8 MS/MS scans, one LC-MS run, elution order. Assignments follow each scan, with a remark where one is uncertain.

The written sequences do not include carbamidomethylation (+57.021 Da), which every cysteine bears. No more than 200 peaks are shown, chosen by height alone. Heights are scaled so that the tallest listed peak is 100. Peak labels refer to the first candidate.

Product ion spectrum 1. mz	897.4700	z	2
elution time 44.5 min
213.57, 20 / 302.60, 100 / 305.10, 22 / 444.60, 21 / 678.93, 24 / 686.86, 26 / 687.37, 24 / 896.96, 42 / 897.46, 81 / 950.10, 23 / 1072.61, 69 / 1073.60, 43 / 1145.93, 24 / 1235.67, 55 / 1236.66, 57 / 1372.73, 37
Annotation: y13++ 686.86, y13++ M+1 687.37, y11 1072.61, y11 M+1 1073.60, y12 1235.67, y12 M+1 1236.66, y13 1372.73
Candidate: YASVHYGAQVTGITLGR isolated at M+1, probability 0.60

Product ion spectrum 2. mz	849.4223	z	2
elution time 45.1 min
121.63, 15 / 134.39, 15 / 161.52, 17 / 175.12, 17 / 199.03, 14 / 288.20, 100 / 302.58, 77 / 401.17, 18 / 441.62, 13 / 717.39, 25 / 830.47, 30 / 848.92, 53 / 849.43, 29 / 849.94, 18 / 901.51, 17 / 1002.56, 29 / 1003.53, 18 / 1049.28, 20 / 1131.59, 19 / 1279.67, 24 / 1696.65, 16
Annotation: y1 175.12, y2 288.20, y6 717.39, y7 830.47, p++ 848.92, p++ M+1 849.43, y8 901.51, y9 1002.56, y10 1131.59
Candidate: STETFETALKEGDLR isolated at M+1, probability 0.99
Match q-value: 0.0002 | Residues whose order the peaks leave open: S1-F5, K10-D13

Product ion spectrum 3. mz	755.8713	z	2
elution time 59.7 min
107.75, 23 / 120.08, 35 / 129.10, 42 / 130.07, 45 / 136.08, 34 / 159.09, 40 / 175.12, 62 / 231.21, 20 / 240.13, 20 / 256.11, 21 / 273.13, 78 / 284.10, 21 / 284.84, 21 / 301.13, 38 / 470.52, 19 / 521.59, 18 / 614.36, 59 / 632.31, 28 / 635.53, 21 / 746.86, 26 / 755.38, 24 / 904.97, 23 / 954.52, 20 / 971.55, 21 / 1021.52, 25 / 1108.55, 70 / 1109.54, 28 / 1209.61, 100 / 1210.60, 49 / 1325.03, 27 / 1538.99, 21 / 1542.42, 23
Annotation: F immonium 120.08, Y immonium 136.08, W immonium 159.09, y1 175.12, a2 273.13, b2-NH3 284.10, b2 301.13, y4 632.31, p-NH3++ 746.86, y7 1021.52, y8 1108.55, y9 1209.61, y9 M+1 1210.60
Candidate: NWTSFNKFFYR isolated at M+1, probability 0.99
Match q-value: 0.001 | Residues whose order the peaks leave open: N1-W2, F5-K7, F8-Y10

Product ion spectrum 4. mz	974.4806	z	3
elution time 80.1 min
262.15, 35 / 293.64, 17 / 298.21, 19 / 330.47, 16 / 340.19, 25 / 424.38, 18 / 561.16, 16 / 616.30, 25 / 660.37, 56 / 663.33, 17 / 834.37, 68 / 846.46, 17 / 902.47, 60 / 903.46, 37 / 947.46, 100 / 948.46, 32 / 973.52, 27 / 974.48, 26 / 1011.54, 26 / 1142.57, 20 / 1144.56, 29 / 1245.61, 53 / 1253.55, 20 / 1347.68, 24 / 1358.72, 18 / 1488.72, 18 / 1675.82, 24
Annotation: y2 262.15, internal PLE 340.19, internal PLEFE 616.30, y6 660.37, b7 834.37, y9 902.47, b8 947.46, b8 M+1 948.46, y11 1144.56, y12 1245.61, y13 1358.72, b14 1675.82
Candidate: RSDNVFDIPLEFEITNQGGQPTTVSR isolated at M+1, probability 0.85
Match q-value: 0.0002 | Residues whose order the peaks leave open: R1-D7, P9-E13, N16-Q17, G18-Q20, P21-V24, S25-R26

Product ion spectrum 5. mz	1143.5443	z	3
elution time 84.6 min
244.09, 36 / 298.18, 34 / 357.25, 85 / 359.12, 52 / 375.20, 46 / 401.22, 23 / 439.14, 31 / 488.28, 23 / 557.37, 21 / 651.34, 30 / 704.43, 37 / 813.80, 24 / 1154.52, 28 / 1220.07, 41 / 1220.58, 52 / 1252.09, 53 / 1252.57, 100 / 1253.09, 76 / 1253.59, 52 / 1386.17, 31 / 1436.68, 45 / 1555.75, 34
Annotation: b2 244.09, internal PVT 298.18, b3 359.12, y3 375.20, internal PVFG 401.22, b4-NH3 439.14, y4 488.28, y5 651.34, y18++ 1154.52, y20-CH4SO++ 1220.58, y20++ 1252.57, y23++ 1386.17, y24++ 1436.68
Candidate: DQDPVTGPIPVFGVDM[+15.9949]WEHAYYLQ[+0.9840]YLNNK isolated at M+2, probability 0.75 / DQDPVTGPIPVFGVDM[+15.9949]WEHAYYLQYLNNK isolated at M+3, probability 0.10
A deamidated peptide is hard to tell from a heavier isotope of the unmodified one.

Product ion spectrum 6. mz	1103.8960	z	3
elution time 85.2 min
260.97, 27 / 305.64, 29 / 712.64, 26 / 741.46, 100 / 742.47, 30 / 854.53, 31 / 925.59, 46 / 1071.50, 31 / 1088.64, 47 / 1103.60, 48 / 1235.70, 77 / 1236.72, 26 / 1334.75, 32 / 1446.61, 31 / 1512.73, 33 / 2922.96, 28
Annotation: y7 741.46, y7 M+1 742.47, y8 854.53, y9 925.59, b9 1071.50, y10 1088.64, y11 1235.70, y12 1334.75, b14 1512.73
Candidate: LQELAHTYDPSGTVQSMDVFYAIPLLSVGR isolated at M+2, probability 0.60

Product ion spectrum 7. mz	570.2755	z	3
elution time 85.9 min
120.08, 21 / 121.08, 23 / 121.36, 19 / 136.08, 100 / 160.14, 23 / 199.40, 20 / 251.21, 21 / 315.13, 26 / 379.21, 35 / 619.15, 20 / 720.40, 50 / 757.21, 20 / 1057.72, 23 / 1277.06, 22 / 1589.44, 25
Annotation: F immonium 120.08, Y immonium 136.08, b3 315.13, y3 379.21, y6 720.40
Candidate: QDALSM[+15.9949]YYDIIFGR isolated at M+1, probability 0.60

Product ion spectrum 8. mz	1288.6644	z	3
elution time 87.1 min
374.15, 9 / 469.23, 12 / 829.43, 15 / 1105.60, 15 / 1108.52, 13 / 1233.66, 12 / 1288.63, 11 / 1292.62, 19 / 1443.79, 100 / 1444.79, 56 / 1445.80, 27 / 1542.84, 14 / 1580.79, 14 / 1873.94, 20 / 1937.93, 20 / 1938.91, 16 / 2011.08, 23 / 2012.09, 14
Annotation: internal PEEL 469.23, y9 1105.60, y10 1233.66, y12 1443.79, y12 M+1 1444.79, y12 M+2 1445.80, y13 1542.84, y17 2011.08, y17 M+1 2012.09
Candidate: KNDFEFDIQDATKLWPEELVPIQYIGQLELNR isolated at M+2, probability 0.55

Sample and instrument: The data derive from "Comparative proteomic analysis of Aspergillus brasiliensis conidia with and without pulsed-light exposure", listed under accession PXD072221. Source species: Aspergillus brasiliensis CBS 101740. Recorded for this sample: strain: CBS 101740; material: conidia; treatment: untreated control; dose: 0 J/cm2. Enzymatic digestion was performed using trypsin. Note that the instrument was Q Exactive HF.